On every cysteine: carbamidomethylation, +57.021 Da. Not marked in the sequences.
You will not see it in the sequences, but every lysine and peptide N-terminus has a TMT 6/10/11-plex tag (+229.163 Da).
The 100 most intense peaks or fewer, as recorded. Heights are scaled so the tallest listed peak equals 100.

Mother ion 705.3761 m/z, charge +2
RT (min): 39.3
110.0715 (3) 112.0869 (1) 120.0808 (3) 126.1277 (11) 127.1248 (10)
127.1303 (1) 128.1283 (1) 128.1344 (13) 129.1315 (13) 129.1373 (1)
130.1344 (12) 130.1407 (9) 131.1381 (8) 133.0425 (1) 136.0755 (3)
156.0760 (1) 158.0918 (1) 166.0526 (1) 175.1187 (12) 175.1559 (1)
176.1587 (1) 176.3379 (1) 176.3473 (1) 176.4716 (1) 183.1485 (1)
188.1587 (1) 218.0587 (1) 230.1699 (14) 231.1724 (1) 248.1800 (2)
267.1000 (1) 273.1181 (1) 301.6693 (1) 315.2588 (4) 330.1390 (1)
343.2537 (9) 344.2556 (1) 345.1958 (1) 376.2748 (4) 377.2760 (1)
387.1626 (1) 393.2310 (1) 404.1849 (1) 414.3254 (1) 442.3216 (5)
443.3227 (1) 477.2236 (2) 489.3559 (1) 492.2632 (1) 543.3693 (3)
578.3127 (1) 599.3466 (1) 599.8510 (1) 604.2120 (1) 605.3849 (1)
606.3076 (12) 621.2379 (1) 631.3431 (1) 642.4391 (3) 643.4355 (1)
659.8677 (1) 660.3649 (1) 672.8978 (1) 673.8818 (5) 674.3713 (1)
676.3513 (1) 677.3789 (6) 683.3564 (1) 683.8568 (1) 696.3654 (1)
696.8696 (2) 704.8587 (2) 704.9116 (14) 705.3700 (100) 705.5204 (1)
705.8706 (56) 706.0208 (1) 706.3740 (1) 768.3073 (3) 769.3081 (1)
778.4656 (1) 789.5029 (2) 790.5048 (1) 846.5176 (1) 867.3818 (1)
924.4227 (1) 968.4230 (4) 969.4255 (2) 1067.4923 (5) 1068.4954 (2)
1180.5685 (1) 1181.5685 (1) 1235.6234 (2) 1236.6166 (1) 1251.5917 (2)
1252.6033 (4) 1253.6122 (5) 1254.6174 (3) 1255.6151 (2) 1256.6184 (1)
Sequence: LVTVFGCGGDR - 0.99
Modifications: only the fixed ones
Molecular formula: C58[13C]4H101N16[15N]O18S
Calculated monoisotopic mass: 1408.7336 Da
Precursor error: +2.9 ppm
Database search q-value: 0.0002
Protein match: UDP-N-acetylmuramoyl-L-alanyl-D-glutamate--2,6-diaminopimelate ligase (murE, A0ABX6NE43)
Species: Oceanidesulfovibrio marinus
Order not shown by the fragments: G8-D10
Ions assigned:
y1	175.1187
y4	404.1849
y6	621.2379
y7	768.3073
y8	867.3818
y9	968.4230
y10	1067.4923
b1	343.2537
b2	442.3216
b3	543.3693
b4	642.4391
b5	789.5029
b6	846.5176
b10	1235.6234
y1-NH3	158.0918
y2-NH3	273.1181
y3-NH3	330.1390
y4-NH3	387.1626
y6-NH3	604.2120
a1	315.2588
a2	414.3254
precursor-H2O++	696.3654
precursor++	705.3700
imm. R-NH3	112.0869
imm. F	120.0808
imm. C(cam)	133.0425
cleaved tag	230.1699
reporter ion	126.1277
reporter ion	127.1248
reporter ion	127.1303
reporter ion	128.1283
reporter ion	128.1344
reporter ion	129.1315
reporter ion	129.1373
reporter ion	130.1344
reporter ion	130.1407
reporter ion	131.1381
cleaved tag 13C	231.1724
b1 13C	344.2556
b2 13C	443.3227
precursor-H2O++ 13C	696.8696
precursor++ 13C	705.8706
precursor++ 13C2	706.3740
y7 13C	769.3081
b5 13C	790.5048
y9 13C	969.4255
y10 13C	1068.4954
b10 13C	1236.6166

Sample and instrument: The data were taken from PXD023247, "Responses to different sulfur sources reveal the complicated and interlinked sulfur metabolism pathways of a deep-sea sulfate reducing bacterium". The sample was sourced from Oceanidesulfovibrio marinus. Sample details: run type: fraction series; strain: CS1; material: cells. Digestion of the proteins employed trypsin. Spectra were acquired by HCD fragmentation; the instrument was Q Exactive Plus.